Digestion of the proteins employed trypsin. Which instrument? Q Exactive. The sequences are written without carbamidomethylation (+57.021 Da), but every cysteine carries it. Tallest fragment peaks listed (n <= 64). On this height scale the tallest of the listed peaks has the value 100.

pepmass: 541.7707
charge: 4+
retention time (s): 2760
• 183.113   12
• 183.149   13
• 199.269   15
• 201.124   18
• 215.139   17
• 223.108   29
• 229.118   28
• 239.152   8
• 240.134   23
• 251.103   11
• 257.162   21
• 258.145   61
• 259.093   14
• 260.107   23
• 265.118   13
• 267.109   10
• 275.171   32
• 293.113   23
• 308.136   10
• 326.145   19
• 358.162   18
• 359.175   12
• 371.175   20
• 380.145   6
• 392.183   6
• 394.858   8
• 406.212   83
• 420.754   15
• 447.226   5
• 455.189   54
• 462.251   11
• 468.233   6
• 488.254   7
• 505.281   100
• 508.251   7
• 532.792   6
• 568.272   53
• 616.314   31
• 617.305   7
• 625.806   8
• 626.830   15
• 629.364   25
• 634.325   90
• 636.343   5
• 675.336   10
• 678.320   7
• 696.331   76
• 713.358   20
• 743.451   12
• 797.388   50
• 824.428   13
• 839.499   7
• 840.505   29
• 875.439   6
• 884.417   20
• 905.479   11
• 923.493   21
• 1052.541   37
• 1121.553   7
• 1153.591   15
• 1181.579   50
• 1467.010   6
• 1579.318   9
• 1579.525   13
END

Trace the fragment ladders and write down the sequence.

Charge 4+ and m/z 541.7707 put the neutral mass of the precursor at 2163.054 Da.

In the y series, reading runs from the C-terminus and begins at water plus a proton (19.018):
y2 275.171: +256.153 = a gap that fits K + Q (order open)
y3 406.212: +131.041 = M
y4 505.281: +99.069 = V
y5 634.325: +129.044 = E
y6 797.388: +163.063 = Y
y7 884.417: +87.029 = S
MH+ minus the last y ion: 1279.64 = residues not identified by this step

b ions: N-terminus first, starting mass one proton (1.007):
b(n) 326.145: +325.138 = residues not identified by this step
b(n) 455.189: +129.044 = E
b(n) 568.272: +113.083 = L/I
b(n) 696.331: +128.059 = Q
b(n) 824.428: +128.097 = K
b(n) 923.493: +99.065 = V
b(n) 1052.541: +129.048 = E
b(n) 1181.579: +129.038 = E

Joining the ladders at b 1181.579 and y 884.417: 99.07 = V

Result: [325.138 Da]ELQKVEEVSYEVM[256.153 Da], incomplete where a mass is shown. I and L are not distinguished.

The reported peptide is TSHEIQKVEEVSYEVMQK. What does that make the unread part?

TSH weighs 325.139, for the gap of 325.138.
QK weighs 256.154, for the gap of 256.153.
Its calculated mass is 2163.052 Da, and the precursor gives 2163.054.

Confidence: 99%
Fragment assignments:
* 201.124 = internal VE-CO
* 223.108 = internal SY-CO
* 229.118 = internal VE
* 251.103 = internal SY
* 257.162 = y2-H2O+
* 258.145 = y2-NH3+
* 259.093 = internal EE
* 260.107 = internal MQ
* 265.118 = internal YE-CO
* 267.109 = internal HE
* 275.171 = y2+
* 293.113 = internal YE
* 308.136 = b3-H2O+
* 326.145 = b3+
* 358.162 = internal VEE
* 359.175 = internal VMQ
* 380.145 = internal SYE
* 392.183 = internal YEV
* 406.212 = y3+
* 455.189 = b4+
* 462.251 = b8++
* 488.254 = y4-NH3+
* 505.281 = y4+
* 508.251 = internal HEIQ
* 568.272 = b5+
* 616.314 = y5-H2O+
* 634.325 = y5+
* 675.336 = b12-H2O++
* 678.320 = b6-H2O+
* 696.331 = b6+
* 797.388 = y6+
* 824.428 = b7+
* 884.417 = y7+
* 905.479 = b8-H2O+
* 923.493 = b8+
* 1052.541 = b9+
* 1153.591 = a10+
* 1181.579 = b10+